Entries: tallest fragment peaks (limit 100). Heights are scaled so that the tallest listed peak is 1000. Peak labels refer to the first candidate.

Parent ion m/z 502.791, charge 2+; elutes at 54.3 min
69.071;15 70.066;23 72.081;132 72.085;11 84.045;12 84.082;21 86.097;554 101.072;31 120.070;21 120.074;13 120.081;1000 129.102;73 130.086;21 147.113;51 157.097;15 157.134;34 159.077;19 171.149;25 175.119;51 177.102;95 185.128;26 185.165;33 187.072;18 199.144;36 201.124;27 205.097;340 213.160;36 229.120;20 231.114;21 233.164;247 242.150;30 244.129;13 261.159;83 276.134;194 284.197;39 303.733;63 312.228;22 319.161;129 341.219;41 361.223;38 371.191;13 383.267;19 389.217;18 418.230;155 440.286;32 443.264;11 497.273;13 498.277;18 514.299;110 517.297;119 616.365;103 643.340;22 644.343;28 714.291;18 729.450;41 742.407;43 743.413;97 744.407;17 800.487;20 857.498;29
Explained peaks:
- y1 +K, 147.113
- y3 +GD, 319.161
- y4 +V, 418.230
- y5 +V, 517.297
- y6 +V, 616.365
- y7 +L, 729.450
- y8 +A, 800.487
- b2 +FG, 205.097
- b3 +A, 276.134
- b4 +L, 389.217
- y1-H2O, 129.102
- y1-NH3, 130.086
- y2-H2O, 244.129
- a2, 177.102
- a4, 361.223
- int VG, 157.097
- int AL-CO, 157.134
- int VV-CO, 171.149
- int AL, 185.128
- int LV-CO, 185.165
- int VV, 199.144
- int LV, 213.160
- int GAL, 242.150
- int ALV, 284.197
- int LVV, 312.228
- int GALV, 341.219
- int VVGD, 371.191
- int ALVV, 383.267
- immonium V, 72.081
- immonium K-NH3, 84.082
- immonium L/I, 86.097
- immonium F, 120.081
Peptide: FGALVVVGDK
Estimated confidence: 0.99
PTMs: none | Formula: C47H77N11O13 | Theoretical neutral mass: 1003.5702 Da | Cleavages seen: 7 of 9 | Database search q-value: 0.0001 | Organism: Fructobacillus tropaeoli

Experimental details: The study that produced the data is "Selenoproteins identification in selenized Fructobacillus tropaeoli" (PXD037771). Biological source: Fructobacillus tropaeoli. Experimental condition: strain: CRL 2034; material: cell-free extract; medium: MRSf; time: 24 h growth; extract: size-exclusion chromatography selenium peak fraction, trypsin digest. Protease for the digest: trypsin. The mass spectrometer used was Q Exactive HF, with HCD as the fragmentation method.